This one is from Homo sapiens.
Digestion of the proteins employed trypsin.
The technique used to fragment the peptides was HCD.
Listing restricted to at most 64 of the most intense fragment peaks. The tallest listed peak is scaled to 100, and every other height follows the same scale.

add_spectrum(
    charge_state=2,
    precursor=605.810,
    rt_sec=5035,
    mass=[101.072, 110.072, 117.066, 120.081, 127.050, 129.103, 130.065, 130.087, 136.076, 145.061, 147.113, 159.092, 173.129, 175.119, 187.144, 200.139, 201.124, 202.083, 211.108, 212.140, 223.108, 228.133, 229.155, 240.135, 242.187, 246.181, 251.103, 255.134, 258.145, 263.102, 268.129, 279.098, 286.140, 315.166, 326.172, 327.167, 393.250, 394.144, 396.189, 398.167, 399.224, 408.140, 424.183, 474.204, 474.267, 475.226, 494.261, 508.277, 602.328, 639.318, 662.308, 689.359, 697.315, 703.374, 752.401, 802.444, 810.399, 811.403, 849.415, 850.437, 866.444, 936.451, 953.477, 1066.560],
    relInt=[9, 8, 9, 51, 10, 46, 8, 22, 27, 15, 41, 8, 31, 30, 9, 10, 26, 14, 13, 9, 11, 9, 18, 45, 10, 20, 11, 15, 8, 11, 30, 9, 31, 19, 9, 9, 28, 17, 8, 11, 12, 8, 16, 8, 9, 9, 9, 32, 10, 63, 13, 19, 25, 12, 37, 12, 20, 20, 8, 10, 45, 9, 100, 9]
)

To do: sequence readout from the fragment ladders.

The precursor at m/z 605.810, charge 2+, has a neutral mass of 1209.605 Da.

y ions read from the C-terminal end; the starting point is water plus a proton (19.018):
y1 147.113: +128.095 = K
y2 246.181: +99.068 = V
y3 393.250: +147.069 = F
y4 508.277: +115.027 = D
y5 639.318: +131.041 = M
y6 752.401: +113.083 = L/I
y7 866.444: +114.043 = N
y8 953.477: +87.033 = S
y9 1066.560: +113.083 = L/I
End of the y ladder to MH+: 144.05 = a gap that may be G + S (this step gives no order)

b series read N-terminus first; origin at a proton (1.007):
b2 145.061: +144.054 = a gap that may be G + S (this step gives no order)
b3 258.145: +113.084 = L/I

From these steps alone: (144.054 Da)LSNLMDFVK. Mass does not tell L from I, so L stands for either.

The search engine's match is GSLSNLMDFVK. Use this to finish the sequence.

144.054 Da is GS, whose residues add up to 144.053.
Its calculated mass is 1209.606 Da, and the precursor gives 1209.605.

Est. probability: 99%
Ions assigned:
a2+ 117.07
imm. F 120.08
b2-H2O+ 127.05
y1-H2O+ 129.10
y1-NH3+ 130.09
b2+ 145.06
y1+ 147.11
int SL-CO 173.13
int NL-CO 200.14
int SL 201.12
int SN 202.08
int NL 228.13
y2-NH3+ 229.16
b3-H2O+ 240.14
y2+ 246.18
b3+ 258.15
int DF 263.10
int LSN 315.17
b4-H2O+ 327.17
y3+ 393.25
int MDF 394.14
int NLMD 474.20
y4+ 508.28
y5+ 639.32
y6+ 752.40
y7-NH3+ 849.42
y7+ 866.44
y8-NH3+ 936.45
y8+ 953.48
y9+ 1066.56